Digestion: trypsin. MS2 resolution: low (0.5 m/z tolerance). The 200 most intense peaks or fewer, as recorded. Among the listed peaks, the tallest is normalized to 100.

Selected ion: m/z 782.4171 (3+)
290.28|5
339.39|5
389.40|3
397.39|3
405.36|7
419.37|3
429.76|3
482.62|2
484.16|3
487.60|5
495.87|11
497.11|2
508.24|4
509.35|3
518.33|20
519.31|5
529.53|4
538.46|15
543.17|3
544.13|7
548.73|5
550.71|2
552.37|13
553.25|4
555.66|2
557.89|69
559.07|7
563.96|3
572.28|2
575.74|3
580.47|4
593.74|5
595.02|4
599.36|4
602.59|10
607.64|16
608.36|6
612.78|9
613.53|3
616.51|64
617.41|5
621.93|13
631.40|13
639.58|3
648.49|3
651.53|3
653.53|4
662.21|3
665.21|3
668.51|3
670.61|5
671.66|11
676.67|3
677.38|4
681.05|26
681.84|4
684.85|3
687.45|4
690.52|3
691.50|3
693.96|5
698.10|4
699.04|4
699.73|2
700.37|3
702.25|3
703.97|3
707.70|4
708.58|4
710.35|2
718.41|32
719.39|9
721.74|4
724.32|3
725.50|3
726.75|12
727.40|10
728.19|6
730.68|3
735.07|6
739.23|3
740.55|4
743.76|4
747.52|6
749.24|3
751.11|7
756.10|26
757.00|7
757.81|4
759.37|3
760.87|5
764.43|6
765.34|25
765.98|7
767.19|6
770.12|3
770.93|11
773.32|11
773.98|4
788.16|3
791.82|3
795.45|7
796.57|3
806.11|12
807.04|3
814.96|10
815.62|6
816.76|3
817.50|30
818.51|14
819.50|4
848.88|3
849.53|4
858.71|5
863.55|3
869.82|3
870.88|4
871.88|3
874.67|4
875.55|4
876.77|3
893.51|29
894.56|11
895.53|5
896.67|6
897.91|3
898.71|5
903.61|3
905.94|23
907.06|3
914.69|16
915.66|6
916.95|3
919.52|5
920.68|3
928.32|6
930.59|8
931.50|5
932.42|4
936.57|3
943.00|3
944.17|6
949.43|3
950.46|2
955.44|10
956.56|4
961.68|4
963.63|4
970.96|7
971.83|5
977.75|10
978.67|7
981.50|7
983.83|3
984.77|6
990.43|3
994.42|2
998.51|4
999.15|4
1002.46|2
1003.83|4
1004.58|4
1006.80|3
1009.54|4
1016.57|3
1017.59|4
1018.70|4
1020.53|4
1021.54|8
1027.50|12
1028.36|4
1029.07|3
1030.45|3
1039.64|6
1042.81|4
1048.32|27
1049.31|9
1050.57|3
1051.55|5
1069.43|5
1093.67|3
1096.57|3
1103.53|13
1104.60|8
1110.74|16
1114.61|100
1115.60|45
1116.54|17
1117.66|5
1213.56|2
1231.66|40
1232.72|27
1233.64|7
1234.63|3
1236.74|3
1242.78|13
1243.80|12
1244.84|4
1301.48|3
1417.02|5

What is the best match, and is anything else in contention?
1) SYSVDKVNPLQPSIVSIIDDR [0.99]

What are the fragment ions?
y2: 290.28
b9^2+: 495.87
y4: 518.33
y4 isotope: 519.31
b5 or b10^2+: 552.37
y10^2+: 557.89
b11^2+: 616.51
y11^2+: 621.93
y5: 631.40
y6: 718.41
y6 isotope: 719.39
y13^2+: 727.40
b14-H2O^2+: 756.10
b14^2+: 765.34
y7: 817.50
y7 isotope: 818.51
b8: 893.51
b8 isotope: 894.56
b17^2+: 914.69
y8: 930.59
y8 isotope: 931.50
y17^2+: 955.44
y9: 1017.59
y19^2+: 1048.32
b10: 1103.53
b10 isotope: 1104.60
y10: 1114.61
y10 isotope: 1115.60
b11: 1231.66
b11 isotope: 1232.72
y11: 1242.78
y11 isotope: 1243.80

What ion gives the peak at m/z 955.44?
The signal at m/z 955.44 is annotated y17^2+: the last 17 residues (DKVNPLQPSIVSIIDDR), charge 2+.